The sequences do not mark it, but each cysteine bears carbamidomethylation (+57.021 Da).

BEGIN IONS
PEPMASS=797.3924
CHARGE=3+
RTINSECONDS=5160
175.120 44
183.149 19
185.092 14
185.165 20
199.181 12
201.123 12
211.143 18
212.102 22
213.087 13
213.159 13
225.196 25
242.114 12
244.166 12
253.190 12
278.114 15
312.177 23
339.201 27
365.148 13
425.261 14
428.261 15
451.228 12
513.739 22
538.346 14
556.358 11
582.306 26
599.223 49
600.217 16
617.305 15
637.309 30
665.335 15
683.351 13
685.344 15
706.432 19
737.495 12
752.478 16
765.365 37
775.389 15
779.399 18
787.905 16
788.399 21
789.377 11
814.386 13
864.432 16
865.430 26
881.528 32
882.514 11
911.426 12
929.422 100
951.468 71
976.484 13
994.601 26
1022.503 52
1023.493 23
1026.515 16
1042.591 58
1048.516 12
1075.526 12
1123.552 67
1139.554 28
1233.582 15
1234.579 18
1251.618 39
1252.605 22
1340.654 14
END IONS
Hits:
- HLM[Oxidation]ALTMDPLQTASVQWFER (secure, 99%)
Formula: C106H164N28O31S2; Precursor error: -0.2 ppm; Share of listed intensity explained: 49%; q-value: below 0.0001; Source protein: Adenylosuccinate lyase (Adsl, P54822); Position in protein: 310-329; Organism: Mus musculus; Precursor neutral mass: 2389.155 Da; Order not fixed by the main ion series: H1-L5, F18-E19
Peak assignments: {"175.12": "y1", "451.23": "y3", "637.31": "y4", "765.37": "y5", "864.43": "y6", "951.47": "y7", "1022.50": "y8", "1123.55": "y9", "1251.62": "y10", "582.31": "b5", "683.35": "b6", "814.39": "b7", "929.42": "b8", "513.74": "b9++", "1139.55": "b10", "1234.58": "y10-NH3", "617.31": "y10-H2O++", "665.34": "b6-H2O", "183.15": "internal PL-CO", "185.09": "internal DP-CO", "211.14": "internal PL", "213.09": "internal DP", "339.20": "internal PLQ"}

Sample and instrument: Origin (species): Mus musculus. The sample: strain: C57BL/6; material: jejunum enterocytes. Proteins were cut into peptides with trypsin. Fragmentation method: HCD.